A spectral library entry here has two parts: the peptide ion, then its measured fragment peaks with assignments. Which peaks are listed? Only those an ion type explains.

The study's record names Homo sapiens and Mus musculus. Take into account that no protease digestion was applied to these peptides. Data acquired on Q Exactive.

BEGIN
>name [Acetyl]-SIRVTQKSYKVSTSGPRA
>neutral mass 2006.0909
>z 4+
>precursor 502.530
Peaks
#1 101.069/26 = immonium Q
#2 102.055/20 = a1
#3 130.050/30 = b1
#4 136.075/17 = immonium Y
#5 161.092/15 = int(ST-CO)
#6 189.087/17 = int(ST)
#7 292.165/17 = int(YK)
#8 343.208/41 = y3
#9 399.234/51 = b3
#10 400.230/144 = y4
#11 478.265/32 = int(SYKV)
#12 487.262/239 = y5
#13 581.344/38 = b5-H2O
#14 588.307/123 = y6
#15 599.350/106 = b5
#16 657.329/22 = y7-H2O
#17 657.878/28 = b11-H2O^2+
#18 675.340/235 = y7
#19 696.369/14 = y13-NH3^2+
#20 699.412/27 = a6
#21 727.408/107 = b6
#22 774.408/110 = y8
#23 855.501/37 = b7
#24 902.508/58 = y9
#25 942.536/50 = b8
#26 1087.584/28 = b9-H2O
#27 1105.596/48 = b9
#28 1152.597/131 = y11
#29 1233.691/154 = b10
#30 1280.690/120 = y12
#31 1304.762/81 = a11
#32 1314.751/63 = b11-H2O
#33 1332.758/113 = b11
#34 1391.790/39 = a12
#35 1419.793/43 = b12
#36 1878.046/33 = y17
#37 2007.091/1000 = precursor
END
Certainty: very strong

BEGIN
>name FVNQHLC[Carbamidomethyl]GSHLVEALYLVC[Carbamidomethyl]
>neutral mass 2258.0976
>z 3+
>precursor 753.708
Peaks
#1 101.070/25 = immonium Q
#2 102.055/22 = immonium E
#3 110.071/86 = immonium H
#4 120.081/185 = immonium F
#5 133.042/70 = immonium C(cam)
#6 136.075/182 = immonium Y
#7 179.048/408 = y1
#8 219.148/23 = a2
#9 225.097/18 = int(SH)
#10 278.116/145 = y2
#11 638.300/22 = b11-H2O^2+
#12 739.379/26 = b6
#13 926.443/30 = b16-NH3^2+
#14 991.493/15 = b17^2+
#15 1152.532/34 = a10
#16 1180.527/135 = b10
#17 1265.616/52 = a11
#18 1293.600/189 = b11
#19 1364.678/32 = a12
#20 1392.678/193 = b12
#21 1521.716/325 = b13
#22 1564.761/46 = a14
#23 1592.755/1000 = b14
#24 1677.843/96 = a15
#25 1705.839/556 = b15
#26 1868.902/318 = b16
#27 1981.978/76 = b17
END
Certainty: very strong